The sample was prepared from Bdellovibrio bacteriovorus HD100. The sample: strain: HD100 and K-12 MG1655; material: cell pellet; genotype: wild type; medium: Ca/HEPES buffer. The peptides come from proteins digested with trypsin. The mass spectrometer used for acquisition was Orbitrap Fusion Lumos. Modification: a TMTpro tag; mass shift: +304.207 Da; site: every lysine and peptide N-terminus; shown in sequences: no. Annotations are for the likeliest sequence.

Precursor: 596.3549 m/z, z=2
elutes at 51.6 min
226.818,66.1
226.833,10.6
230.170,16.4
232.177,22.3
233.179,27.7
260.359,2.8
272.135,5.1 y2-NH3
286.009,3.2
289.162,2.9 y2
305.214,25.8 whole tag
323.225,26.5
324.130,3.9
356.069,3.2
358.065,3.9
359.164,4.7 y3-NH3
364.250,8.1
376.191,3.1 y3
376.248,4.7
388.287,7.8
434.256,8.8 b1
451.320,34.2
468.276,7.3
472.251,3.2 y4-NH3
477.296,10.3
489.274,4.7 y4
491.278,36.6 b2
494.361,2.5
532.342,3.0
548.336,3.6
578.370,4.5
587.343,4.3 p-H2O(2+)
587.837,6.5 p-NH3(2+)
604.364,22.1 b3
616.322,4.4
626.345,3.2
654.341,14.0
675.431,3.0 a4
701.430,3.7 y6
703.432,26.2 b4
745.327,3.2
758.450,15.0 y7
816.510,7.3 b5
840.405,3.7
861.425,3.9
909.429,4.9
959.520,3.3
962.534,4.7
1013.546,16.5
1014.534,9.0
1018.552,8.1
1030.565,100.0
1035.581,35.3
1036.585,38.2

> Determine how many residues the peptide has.
Its length is 8 residues.

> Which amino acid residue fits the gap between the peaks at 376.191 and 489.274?
The gap amounts to 113.083; the matching residue is leucine or isoleucine (L/I) at residue mass 113.084.

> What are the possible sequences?
* EGLVLSNR: 0.99

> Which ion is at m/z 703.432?
The peak at m/z 703.432 is assigned to b4, which represents the first 4 residues (EGLV), charge 1+.